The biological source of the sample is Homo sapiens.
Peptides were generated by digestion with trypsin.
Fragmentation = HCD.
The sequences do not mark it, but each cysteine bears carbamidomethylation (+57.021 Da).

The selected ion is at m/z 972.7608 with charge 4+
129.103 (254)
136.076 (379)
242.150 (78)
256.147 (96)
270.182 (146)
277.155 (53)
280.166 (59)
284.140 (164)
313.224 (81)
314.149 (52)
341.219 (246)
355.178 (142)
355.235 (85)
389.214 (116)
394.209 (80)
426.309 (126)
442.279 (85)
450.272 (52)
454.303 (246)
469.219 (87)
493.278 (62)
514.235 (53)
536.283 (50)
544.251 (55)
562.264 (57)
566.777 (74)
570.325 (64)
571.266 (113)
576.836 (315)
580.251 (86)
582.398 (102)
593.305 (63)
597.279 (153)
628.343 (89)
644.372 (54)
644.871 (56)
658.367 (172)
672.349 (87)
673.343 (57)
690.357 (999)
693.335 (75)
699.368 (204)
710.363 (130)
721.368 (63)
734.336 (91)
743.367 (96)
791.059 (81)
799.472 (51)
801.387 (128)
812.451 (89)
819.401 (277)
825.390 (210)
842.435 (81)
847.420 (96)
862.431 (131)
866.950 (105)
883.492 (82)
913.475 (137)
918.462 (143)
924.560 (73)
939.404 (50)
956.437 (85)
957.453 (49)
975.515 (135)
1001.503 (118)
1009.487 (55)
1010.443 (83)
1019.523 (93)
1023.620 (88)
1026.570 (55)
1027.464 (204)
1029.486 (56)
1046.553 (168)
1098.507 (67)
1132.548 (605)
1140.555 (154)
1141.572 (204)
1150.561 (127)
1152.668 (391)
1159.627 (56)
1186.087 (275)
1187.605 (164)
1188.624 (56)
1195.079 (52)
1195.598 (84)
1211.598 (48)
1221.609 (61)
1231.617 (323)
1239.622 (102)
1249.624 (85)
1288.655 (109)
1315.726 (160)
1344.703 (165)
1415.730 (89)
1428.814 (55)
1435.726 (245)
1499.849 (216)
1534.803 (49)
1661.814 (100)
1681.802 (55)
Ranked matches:
  VGLAIKPGTSVEYLAPWANQIDMALVMTVEPGFGGQK	99%
Molecular formula: C177H279N43O51S2 | Theoretical neutral mass: 3887.0002 Da | Precursor error: +3.6 ppm | Protein: Ribulose-phosphate 3-epimerase (RPE, Q96AT9) | Position in protein: 115-151 | Organism: Homo sapiens | Order taken from the database: V1-L3, P7-S10, P16-L25, G34-K37
Peak labels:
389.214 y4
536.283 y5
593.305 y6
690.357 y7
819.401 y8
918.462 y9
1019.523 y10
1150.561 y11
1249.624 y12
1195.079 y22²⁺
270.182 b3
341.219 b4
454.303 b5
582.398 b6
924.560 b10
1023.620 b11
1152.668 b12
576.836 b12²⁺
1315.726 b13
658.367 b13²⁺
1428.814 b14
1499.849 b15
801.387 y8-H2O
1001.503 y10-H2O
1132.548 y11-H2O
566.777 y11-H2O²⁺
1231.617 y12-H2O
1344.703 y13-H2O
1415.730 y14-H2O
1661.814 y16-H2O
1009.487 y19-NH3²⁺
1186.087 y22-H2O²⁺
1221.609 y23-H2O²⁺
129.103 a2
313.224 a4
426.309 a5
242.150 int QI
256.147 int PW-CO
277.155 int YL
284.140 int PW
314.149 int ANQ
355.178 int APW
355.235 int GLAI
469.219 int PWAN
544.251 int PGFGGQ
597.279 int PWANQ
710.363 int PWANQI
136.076 imm Y